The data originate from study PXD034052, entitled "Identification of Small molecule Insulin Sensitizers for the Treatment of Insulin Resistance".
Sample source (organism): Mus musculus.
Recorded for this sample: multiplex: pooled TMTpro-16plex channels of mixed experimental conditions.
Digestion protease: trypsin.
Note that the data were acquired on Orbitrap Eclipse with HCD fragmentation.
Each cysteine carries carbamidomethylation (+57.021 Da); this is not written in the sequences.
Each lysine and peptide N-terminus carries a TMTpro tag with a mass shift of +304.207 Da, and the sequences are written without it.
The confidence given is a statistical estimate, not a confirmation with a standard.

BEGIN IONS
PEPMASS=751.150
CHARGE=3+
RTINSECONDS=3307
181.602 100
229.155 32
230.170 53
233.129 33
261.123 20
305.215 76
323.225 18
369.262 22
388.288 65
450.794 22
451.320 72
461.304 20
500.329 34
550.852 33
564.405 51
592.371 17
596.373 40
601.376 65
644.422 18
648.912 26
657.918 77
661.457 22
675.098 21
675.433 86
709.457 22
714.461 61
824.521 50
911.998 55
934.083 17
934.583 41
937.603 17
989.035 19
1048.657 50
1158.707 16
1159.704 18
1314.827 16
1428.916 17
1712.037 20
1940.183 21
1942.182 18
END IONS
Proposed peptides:
1. KYVTTLLYKPI (prob. 99%)
Formula: C90[13C]21H182N16[15N]6O25
Calculated monoisotopic mass: 2250.4173 Da
Bonds covered: 9 of 10
Neutral mass: 2250.428 Da
Identified fragments: 229.155 (y2+), 661.457 (y3+), 824.521 (y4+), 937.603 (y5+), 369.262 (b1++), 450.794 (b2++), 500.329 (b3++), 550.852 (b4++), 601.376 (b5++), 1314.827 (b6+), 657.918 (b6++), 714.461 (b7++), 592.371 (b5-H2O++), 648.912 (b6-H2O++), 709.457 (int(LYK)), 305.215 (intact tag)